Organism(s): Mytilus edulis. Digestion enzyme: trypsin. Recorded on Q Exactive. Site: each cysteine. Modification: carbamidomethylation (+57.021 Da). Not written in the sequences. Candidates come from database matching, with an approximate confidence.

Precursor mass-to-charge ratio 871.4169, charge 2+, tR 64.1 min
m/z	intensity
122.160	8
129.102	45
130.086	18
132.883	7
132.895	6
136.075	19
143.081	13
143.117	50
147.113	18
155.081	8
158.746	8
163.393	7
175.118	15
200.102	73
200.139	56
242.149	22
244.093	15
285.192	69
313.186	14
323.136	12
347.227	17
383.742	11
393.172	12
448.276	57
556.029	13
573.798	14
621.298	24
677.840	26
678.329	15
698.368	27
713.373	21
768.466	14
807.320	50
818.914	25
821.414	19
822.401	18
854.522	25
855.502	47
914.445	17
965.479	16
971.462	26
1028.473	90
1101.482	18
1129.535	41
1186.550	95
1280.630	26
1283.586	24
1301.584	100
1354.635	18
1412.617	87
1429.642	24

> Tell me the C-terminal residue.
K = lysine.

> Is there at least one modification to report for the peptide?
Negative.

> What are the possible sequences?
AAGIQDGTGGTDSYTSLK
Estimated probability: 99%

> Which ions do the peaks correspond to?
147.113: y1 +K; 347.227: y3 +SL; 448.276: y4 +T; 698.368: y6 +SY; 914.445: y8 +TD; 971.462: y9 +G; 1129.535: y11 +TG; 1186.550: y12 +G; 1301.584: y13 +D; 1429.642: y14 +Q; 143.081: b2 +AA; 200.102: b3 +G; 313.186: b4 +I; 129.102: y1-H2O; 130.086: y1-NH3; 1283.586: y13-H2O; 1412.617: y14-NH3; 285.192: a4; 242.149: int IQ; 244.093: int QD; 136.075: Y immonium

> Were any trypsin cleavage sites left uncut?
The peptide contains none.

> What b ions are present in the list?
b2, b3 and b4.

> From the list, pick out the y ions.
y1, y3, y4, y6, y8, y9, y11, y12, y13 and y14.